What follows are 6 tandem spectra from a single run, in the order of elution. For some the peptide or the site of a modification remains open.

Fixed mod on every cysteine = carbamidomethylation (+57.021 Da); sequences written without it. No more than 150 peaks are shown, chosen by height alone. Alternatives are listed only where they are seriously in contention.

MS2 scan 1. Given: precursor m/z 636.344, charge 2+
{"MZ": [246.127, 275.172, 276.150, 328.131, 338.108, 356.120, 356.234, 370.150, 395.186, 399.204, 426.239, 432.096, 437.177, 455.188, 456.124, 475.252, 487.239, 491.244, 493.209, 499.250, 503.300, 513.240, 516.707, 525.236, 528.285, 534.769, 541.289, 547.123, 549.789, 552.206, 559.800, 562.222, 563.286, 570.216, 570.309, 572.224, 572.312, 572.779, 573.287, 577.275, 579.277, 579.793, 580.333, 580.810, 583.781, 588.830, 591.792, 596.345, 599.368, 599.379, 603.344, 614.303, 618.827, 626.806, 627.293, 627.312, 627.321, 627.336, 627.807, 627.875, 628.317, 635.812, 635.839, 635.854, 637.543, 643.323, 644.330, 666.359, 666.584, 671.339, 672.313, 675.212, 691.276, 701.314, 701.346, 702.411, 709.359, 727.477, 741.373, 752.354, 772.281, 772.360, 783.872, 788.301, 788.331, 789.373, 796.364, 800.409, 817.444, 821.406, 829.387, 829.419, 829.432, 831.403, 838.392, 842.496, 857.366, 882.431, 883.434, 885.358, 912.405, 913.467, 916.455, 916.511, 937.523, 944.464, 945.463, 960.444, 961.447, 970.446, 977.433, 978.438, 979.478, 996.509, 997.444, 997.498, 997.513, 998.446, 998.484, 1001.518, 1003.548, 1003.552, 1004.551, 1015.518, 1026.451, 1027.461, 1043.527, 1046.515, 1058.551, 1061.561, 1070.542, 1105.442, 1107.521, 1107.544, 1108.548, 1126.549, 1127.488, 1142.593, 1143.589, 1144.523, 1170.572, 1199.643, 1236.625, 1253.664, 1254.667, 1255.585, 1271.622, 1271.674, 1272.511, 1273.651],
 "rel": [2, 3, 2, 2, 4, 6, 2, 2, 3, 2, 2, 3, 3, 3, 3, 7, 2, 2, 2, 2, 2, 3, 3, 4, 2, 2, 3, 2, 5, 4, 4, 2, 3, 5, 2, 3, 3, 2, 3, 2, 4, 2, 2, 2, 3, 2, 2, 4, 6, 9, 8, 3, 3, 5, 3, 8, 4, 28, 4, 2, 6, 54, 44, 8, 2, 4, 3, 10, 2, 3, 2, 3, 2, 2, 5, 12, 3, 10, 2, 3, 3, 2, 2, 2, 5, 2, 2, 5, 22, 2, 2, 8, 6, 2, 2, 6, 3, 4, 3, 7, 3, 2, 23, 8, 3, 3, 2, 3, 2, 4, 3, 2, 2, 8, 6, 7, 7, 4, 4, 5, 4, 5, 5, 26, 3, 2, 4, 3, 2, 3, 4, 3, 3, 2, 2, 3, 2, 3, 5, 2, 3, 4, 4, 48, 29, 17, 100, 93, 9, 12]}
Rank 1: QKVSYYTQVR
Assignment confidence: highly likely
Explained intensity: 22% | Neutral mass: 1270.673 Da | Residues whose order the peaks leave open: T7-Q8, V9-R10
Fragment matches: p at 1271.674; p-H2O 2+ at 627.336; y8 at 1015.518; y7 at 916.455; y5 at 666.359; y6 at 829.419; y8-H2O at 997.498; b8 at 998.484; y9 2+ at 572.312; b6-NH3 at 752.354; b8-NH3 2+ at 491.244; b3 at 356.234; y4 at 503.300; b4-NH3 at 426.239; y8-H2O 2+ at 499.250

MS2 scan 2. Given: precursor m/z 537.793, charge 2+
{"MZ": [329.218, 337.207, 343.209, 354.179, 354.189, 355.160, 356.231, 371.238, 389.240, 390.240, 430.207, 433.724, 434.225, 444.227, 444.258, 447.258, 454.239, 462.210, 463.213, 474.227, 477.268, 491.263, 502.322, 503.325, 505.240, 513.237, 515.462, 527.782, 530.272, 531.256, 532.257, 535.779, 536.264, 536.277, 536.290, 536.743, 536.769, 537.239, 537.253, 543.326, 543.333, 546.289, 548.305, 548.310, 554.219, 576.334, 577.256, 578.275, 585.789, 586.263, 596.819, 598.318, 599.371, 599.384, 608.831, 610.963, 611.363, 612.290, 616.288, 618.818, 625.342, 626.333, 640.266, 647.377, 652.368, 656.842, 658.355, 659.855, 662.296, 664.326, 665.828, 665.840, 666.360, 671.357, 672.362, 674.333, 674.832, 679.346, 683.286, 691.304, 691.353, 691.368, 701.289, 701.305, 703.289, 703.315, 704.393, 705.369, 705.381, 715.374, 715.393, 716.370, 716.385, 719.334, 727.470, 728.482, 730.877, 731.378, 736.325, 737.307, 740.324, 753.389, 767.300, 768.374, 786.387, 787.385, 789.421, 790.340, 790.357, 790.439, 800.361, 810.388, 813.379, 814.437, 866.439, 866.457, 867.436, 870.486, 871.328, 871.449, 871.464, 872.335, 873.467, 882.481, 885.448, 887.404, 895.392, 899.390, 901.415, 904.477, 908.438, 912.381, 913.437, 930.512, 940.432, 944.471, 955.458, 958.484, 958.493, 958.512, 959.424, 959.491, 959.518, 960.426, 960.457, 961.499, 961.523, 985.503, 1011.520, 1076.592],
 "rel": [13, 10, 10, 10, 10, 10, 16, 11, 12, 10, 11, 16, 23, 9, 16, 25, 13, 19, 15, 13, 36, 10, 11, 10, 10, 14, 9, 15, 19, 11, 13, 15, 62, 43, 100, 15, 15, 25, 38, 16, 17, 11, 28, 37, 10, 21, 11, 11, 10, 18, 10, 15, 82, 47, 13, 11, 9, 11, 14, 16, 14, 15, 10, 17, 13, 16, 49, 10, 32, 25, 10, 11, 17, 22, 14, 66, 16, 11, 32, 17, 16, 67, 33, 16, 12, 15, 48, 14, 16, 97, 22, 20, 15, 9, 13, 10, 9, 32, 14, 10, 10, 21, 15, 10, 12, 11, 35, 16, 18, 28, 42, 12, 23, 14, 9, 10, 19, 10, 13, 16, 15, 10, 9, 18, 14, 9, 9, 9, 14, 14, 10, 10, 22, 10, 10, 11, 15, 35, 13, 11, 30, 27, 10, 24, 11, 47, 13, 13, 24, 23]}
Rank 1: LGNVDVVGSSK
Assignment confidence: highly likely
Explained intensity: 11% | Protein's organism: Chryseobacterium nematophagum | Neutral mass: 1073.571 Da | Residues whose order the peaks leave open: V7-K11
Fragment matches: y7 at 691.368; y7-NH3 at 674.333; y10 at 961.499; y5 at 477.268; y8 at 790.439; y6 at 576.334; b6 at 598.318; y9 at 904.477; y10-NH3 at 944.471; y9-NH3 2+ at 444.227

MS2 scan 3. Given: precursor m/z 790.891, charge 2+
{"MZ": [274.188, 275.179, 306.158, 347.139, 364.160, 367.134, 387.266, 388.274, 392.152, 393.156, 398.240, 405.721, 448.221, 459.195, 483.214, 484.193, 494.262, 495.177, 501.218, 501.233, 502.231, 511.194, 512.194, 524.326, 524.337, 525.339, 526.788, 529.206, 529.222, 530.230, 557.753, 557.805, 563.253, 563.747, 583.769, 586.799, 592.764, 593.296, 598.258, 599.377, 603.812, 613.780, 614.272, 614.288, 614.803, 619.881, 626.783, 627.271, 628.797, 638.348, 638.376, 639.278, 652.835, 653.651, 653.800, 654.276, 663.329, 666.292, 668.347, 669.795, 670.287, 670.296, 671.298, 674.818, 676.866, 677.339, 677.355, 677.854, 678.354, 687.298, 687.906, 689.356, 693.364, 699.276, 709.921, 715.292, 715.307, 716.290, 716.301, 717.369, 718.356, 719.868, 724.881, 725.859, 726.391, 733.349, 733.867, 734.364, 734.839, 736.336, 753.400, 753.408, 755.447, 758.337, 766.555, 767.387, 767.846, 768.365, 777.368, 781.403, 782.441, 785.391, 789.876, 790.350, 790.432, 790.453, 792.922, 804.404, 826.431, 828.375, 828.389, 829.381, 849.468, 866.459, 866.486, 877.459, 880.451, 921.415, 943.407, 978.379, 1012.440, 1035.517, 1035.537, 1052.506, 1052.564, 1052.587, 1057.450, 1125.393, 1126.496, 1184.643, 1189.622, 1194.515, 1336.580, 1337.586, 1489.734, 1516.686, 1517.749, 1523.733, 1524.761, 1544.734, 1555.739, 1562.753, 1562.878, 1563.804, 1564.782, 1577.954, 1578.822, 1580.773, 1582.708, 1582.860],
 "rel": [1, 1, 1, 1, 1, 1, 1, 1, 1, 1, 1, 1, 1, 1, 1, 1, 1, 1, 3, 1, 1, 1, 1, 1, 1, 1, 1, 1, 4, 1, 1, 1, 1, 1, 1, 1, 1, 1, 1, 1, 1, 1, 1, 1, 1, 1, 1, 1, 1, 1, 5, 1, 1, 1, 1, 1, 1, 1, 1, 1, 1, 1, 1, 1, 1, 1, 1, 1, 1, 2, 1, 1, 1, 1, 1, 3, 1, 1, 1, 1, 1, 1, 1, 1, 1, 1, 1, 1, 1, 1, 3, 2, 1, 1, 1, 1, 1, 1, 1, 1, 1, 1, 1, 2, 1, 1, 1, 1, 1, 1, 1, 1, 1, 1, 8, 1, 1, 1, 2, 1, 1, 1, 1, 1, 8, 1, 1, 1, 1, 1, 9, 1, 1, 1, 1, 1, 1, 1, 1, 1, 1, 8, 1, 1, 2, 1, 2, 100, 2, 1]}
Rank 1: GGNYHWIDNHLVR
Assignment confidence: highly likely
Explained intensity: 67% | Neutral mass: 1579.767 Da | Residues whose order the peaks leave open: N3-Y4, V12-R13
Fragment matches: p at 1580.773; y9 at 1189.622; y8 at 1052.564; y7 at 866.486; y5 at 638.376; b6 at 715.292; y6 at 753.400; b8 at 943.407; a6 at 687.298; b7 at 828.375; b7 isotope at 829.381; b10 at 1194.515; b6 isotope at 716.301; b9 at 1057.450; y4 at 524.326; y11 2+ at 733.867; y8 2+ at 526.788; y2 at 274.188; b6 isotope at 716.290; y11 2+ isotope at 734.364; internal DNH at 367.134; y8-NH3 at 1035.537; y9-NH3 2+ at 586.799

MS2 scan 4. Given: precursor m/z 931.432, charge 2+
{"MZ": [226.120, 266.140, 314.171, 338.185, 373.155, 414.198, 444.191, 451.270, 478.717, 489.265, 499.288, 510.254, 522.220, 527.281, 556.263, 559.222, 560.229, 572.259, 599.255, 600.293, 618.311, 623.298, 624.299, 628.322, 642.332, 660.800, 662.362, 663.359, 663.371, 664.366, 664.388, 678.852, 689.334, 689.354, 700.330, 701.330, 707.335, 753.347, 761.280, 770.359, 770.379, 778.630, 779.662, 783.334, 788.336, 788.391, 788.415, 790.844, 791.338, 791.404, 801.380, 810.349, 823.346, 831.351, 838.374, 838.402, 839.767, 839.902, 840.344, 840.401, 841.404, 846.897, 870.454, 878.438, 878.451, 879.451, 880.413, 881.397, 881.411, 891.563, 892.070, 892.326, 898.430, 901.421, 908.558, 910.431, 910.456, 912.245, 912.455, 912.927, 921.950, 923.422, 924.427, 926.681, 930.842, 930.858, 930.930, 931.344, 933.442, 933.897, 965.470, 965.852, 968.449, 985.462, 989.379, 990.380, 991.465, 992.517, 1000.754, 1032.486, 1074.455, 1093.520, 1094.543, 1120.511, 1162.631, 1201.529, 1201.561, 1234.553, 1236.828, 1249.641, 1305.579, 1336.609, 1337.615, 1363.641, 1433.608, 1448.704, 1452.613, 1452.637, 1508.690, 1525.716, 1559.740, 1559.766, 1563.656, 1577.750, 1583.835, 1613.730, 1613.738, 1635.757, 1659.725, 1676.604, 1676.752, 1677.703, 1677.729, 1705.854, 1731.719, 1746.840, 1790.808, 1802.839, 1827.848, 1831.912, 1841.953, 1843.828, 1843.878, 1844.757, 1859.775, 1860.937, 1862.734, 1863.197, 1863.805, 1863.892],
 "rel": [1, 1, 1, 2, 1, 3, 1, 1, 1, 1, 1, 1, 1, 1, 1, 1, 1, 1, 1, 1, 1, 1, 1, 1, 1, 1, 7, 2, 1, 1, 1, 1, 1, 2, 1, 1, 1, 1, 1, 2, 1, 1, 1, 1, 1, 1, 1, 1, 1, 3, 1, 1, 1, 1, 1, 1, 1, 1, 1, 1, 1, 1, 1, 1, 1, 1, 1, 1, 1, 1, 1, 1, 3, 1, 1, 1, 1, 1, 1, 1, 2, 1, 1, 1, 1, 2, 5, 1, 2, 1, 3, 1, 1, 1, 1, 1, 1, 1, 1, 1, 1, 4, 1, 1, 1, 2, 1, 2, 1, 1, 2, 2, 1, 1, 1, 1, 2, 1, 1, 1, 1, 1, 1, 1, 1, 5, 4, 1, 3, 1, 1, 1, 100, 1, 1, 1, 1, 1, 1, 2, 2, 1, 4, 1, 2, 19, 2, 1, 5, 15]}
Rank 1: AIPQM(ox)ADSDEVAENIDK
Assignment confidence: highly likely
Explained intensity: 44% | Neutral mass: 1860.849 Da | Residues whose order the peaks leave open: D7-S8, D9-E10, N14-K17
Fragment matches: y15 at 1677.729; y15-CH4SO at 1613.730; internal VAEN at 414.198; y15-H2O at 1659.725; y13 at 1452.613; y11 at 1234.553; y12 at 1305.579; y6 at 689.354; y16 at 1790.808; internal PQM(ox)A at 444.191; internal PQM(ox)AD at 559.222; internal PQM(ox) at 373.155; y7 at 788.415; y14 2+ at 790.844; b9-CH4SO at 881.397; y5 at 618.311; internal PQM(ox)AD isotope at 560.229; b10 at 1074.455; internal PQ at 226.120; y4 at 489.265; y14-NH3 at 1563.656; y9 at 1032.486; y5-H2O at 600.293

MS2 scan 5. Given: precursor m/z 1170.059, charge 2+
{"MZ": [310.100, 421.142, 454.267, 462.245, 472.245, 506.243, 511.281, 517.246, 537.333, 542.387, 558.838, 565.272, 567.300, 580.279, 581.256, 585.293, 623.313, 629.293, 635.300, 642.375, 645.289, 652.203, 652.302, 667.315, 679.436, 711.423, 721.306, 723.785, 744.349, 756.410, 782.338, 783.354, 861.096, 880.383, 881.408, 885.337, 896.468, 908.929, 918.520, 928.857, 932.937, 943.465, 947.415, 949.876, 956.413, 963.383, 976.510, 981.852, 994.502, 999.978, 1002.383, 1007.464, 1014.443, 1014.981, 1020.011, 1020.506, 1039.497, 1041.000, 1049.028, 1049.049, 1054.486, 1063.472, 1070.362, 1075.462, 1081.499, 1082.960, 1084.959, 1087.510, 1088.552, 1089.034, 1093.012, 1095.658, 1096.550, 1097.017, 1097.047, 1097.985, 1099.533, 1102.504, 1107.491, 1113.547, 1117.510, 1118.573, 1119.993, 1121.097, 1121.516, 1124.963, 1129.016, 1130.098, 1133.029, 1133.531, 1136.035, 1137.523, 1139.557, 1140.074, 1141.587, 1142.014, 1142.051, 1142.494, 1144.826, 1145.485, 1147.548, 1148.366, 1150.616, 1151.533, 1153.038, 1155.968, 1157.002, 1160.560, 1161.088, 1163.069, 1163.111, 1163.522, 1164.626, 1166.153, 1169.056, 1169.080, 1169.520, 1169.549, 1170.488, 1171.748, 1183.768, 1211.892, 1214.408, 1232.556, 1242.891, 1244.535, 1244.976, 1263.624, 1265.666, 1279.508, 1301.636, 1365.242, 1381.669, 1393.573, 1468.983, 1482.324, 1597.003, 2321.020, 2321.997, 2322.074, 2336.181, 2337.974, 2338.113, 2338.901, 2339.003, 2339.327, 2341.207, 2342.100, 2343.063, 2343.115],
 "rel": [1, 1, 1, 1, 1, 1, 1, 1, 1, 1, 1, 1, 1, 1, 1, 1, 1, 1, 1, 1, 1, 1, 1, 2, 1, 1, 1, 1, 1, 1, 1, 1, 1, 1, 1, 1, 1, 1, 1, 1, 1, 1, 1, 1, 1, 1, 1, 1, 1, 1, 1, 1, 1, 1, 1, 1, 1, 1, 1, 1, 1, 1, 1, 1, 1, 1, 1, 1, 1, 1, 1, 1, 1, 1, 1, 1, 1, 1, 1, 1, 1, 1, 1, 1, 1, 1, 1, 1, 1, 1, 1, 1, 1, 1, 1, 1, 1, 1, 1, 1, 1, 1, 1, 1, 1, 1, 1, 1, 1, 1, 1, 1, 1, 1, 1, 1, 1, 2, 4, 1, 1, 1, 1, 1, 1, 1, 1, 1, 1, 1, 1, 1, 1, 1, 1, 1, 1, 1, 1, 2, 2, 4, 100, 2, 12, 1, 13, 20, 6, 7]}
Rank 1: NEGSKEVTNDASILVDSGGQYR
Assignment confidence: about even
Neutral mass: 2338.103 Da
Fragment matches: y6 at 667.315; y8 at 881.408; b7 at 744.349; y19 2+ isotope at 1020.506; b12 at 1232.556; b18 2+ at 908.929; y9 at 994.502; a11 at 1117.510; y19 2+ at 1020.011; b11 at 1145.485; y7 at 782.338; b6 at 645.289; y20-H2O 2+ at 1039.497; y5 at 580.279; y12 at 1265.666; y4-NH3 at 506.243

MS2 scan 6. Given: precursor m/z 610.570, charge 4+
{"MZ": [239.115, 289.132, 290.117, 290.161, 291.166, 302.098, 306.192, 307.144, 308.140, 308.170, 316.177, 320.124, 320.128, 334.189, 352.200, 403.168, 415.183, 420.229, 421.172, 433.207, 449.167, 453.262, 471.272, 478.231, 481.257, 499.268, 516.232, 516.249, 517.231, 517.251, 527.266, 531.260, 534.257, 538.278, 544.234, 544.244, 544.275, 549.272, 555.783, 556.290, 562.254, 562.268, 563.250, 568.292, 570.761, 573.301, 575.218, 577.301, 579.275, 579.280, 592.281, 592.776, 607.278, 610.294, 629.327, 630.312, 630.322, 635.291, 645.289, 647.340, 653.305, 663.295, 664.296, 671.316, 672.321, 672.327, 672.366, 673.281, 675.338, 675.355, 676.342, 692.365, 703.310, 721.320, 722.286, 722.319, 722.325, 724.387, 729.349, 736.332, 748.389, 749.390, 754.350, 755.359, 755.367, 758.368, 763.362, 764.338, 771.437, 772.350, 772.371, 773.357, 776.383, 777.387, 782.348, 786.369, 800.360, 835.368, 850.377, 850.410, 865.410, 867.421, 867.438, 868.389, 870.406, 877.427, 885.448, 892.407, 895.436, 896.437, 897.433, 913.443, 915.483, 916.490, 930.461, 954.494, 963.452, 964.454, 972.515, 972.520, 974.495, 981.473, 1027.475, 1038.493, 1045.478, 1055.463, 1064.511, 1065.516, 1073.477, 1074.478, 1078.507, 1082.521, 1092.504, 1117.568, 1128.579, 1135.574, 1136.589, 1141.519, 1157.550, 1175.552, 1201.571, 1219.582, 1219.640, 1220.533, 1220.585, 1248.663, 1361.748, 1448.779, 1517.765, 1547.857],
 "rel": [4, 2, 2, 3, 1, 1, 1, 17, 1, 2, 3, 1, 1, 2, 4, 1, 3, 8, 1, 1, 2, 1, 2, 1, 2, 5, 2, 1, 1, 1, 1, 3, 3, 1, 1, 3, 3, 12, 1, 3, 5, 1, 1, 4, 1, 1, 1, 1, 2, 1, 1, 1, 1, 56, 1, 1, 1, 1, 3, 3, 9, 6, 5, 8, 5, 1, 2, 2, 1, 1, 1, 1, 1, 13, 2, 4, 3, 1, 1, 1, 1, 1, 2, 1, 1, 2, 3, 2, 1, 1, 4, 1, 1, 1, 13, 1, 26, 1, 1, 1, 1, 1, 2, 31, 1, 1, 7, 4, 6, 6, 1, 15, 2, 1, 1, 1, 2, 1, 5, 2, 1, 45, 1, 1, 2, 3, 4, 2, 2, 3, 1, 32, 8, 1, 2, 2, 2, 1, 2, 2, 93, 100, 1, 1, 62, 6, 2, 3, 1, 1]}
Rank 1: YGKEVADEVSILYGGSVKPDNAK
Assignment confidence: highly likely
Explained intensity: 5% | Protein's organism: Chryseobacterium nematophagum | Neutral mass: 2438.251 Da | Residues whose order the peaks leave open: Y1-E4, A6-D7, G15-S16, P19-K23
Fragment matches: y12 at 1248.663; y10 at 972.515; y11 2+ at 568.292; b8 at 892.407; y5 at 544.275; y14 at 1448.779; b7 at 763.362; y11 at 1135.574; y6 at 672.366; y13 at 1361.748; y9 at 915.483; b5 at 577.301; b4 at 478.231; y11-H2O at 1117.568; y10-H2O at 954.494; y9 isotope at 916.490; b6-H2O at 630.322; b10 at 1078.507; y7 at 771.437; y15 at 1547.857

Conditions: The sample originates from Chryseobacterium nematophagum. Digestion was done with trypsin. MS/MS acquired on timsTOF HT.